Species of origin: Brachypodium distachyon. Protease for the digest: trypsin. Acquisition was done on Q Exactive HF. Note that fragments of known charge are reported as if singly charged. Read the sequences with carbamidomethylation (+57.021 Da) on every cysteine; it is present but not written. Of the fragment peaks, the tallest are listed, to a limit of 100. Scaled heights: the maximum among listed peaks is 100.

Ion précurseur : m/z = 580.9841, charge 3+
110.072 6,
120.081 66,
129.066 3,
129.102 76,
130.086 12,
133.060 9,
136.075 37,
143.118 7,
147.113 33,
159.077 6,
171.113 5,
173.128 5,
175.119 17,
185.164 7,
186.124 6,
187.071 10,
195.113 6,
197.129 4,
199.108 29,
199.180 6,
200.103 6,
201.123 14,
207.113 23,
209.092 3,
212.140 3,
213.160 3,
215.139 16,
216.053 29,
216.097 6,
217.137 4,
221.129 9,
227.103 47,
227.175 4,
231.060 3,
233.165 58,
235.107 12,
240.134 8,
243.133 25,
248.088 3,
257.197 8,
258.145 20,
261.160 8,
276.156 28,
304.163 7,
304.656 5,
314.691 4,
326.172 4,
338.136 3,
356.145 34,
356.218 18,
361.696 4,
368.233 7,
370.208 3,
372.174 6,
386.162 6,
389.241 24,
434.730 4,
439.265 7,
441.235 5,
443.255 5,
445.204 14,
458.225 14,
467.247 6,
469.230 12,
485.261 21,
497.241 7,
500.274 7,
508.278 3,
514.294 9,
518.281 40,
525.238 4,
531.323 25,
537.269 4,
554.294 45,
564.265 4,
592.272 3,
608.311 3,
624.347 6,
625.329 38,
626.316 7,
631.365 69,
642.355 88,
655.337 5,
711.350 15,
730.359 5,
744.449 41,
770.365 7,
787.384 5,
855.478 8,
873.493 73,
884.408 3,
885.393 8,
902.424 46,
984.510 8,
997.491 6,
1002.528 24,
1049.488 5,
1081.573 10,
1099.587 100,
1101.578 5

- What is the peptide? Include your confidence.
  KKADAQPEEIIEIEK (99%)

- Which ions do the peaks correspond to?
  129.102 = b2^2, 130.086 = y1-NH3, 147.113 = y1, 159.077 = AD-CO internal, 187.071 = AD internal, 199.108 = PE-CO internal, 199.180 = II-CO internal, 200.103 = AQ internal, 209.092 = PE-H2O internal, 215.139 = EI-CO internal, 227.103 = PE internal, 227.175 = II internal, 243.133 = EI internal, 257.197 = b2, 258.145 = y2-H2O, 276.156 = y2, 338.136 = PEE-H2O internal, 356.145 = PEE internal, 356.218 = EII internal, 361.696 = b7-NH3^2, 370.208 = b7^2, 372.174 = EEI internal, 389.241 = y3, 434.730 = b8^2, 443.255 = b4, 469.230 = PEEI internal, 485.261 = EEII internal, 500.274 = y4-H2O, 514.294 = b5, 518.281 = y4, 624.347 = b6-H2O, 625.329 = b6-NH3, 631.365 = y5, 642.355 = b6, 711.350 = PEEIIE internal, 744.449 = y6, 855.478 = y7-H2O, 873.493 = y7, 984.510 = y8-H2O, 997.491 = b9, 1002.528 = y8, 1081.573 = y9-H2O, 1099.587 = y9

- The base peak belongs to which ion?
  That peak, m/z 1099.587, is y9: the last 9 residues (PEEIIEIEK), charge 1+.

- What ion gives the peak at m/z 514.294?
  You are looking at b5 at m/z 514.294, which corresponds to the first 5 residues (KKADA), charge 1+.

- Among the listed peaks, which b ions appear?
  b2, b4, b5, b6, b7, b8 and b9.

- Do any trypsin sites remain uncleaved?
  2 in total, after K1 and K2.